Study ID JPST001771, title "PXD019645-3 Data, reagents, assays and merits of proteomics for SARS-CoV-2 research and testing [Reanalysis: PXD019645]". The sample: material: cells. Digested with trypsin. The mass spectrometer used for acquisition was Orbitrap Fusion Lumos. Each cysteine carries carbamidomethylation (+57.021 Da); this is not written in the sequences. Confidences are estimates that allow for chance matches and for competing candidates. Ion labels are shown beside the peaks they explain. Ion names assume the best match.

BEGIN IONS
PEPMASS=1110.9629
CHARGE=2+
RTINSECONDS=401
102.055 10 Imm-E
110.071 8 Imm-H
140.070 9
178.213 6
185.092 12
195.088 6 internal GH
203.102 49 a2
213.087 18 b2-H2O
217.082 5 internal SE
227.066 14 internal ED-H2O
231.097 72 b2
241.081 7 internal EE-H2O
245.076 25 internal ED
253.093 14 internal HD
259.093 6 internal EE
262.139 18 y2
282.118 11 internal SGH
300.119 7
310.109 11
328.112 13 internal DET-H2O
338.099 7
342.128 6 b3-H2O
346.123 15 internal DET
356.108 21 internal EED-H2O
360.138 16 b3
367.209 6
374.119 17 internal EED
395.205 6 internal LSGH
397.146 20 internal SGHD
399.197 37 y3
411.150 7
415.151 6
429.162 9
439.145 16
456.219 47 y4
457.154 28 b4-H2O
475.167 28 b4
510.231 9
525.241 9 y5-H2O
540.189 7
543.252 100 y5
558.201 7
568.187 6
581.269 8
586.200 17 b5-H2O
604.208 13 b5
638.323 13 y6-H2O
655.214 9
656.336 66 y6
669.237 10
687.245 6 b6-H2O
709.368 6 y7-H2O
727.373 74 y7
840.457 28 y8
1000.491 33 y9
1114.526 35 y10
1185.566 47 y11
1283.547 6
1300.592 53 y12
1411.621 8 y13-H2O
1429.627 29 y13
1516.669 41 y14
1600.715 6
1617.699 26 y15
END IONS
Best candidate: TEEDETSEDANCLALSGHDK, 0.99
Modified residues: only the fixed ones | Error: -0.5 ppm | Explained intensity: 87% | Backbone bonds with an ion: 17 of 19 | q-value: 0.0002 | Residues whose order the peaks leave open: T1-E2, D19-K20